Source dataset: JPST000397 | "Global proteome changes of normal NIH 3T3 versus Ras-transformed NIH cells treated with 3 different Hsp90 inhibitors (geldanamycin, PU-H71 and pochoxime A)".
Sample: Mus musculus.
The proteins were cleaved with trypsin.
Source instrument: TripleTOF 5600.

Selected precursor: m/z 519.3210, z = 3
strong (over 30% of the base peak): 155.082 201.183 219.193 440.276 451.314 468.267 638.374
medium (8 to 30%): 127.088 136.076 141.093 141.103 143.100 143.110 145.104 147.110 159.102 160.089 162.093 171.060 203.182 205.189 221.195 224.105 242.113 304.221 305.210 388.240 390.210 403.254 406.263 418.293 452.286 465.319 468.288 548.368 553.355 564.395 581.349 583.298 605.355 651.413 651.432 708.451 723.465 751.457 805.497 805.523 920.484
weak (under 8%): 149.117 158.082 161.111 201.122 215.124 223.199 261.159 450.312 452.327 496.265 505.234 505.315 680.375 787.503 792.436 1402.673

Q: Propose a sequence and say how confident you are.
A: [+304.2054]-YLGLPGSLK[+304.2054] (prob. 99%)

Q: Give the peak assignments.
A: 136.076 immonium Y, 201.122 int. SL, 242.113 int. PGS, 305.210 intact tag, 403.254 y5++, 440.276 a1, 451.314 y1, 468.267 b1, 553.355 a2, 564.395 y2, 581.349 b2, 638.374 b3, 651.432 y3, 708.451 y4, 723.465 a4, 751.457 b4, 787.503 y5-H2O, 805.497 y5

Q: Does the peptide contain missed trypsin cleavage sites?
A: Zero.

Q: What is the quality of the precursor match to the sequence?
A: Since the calculated m/z is 519.3271, the error works out to -11.8 ppm.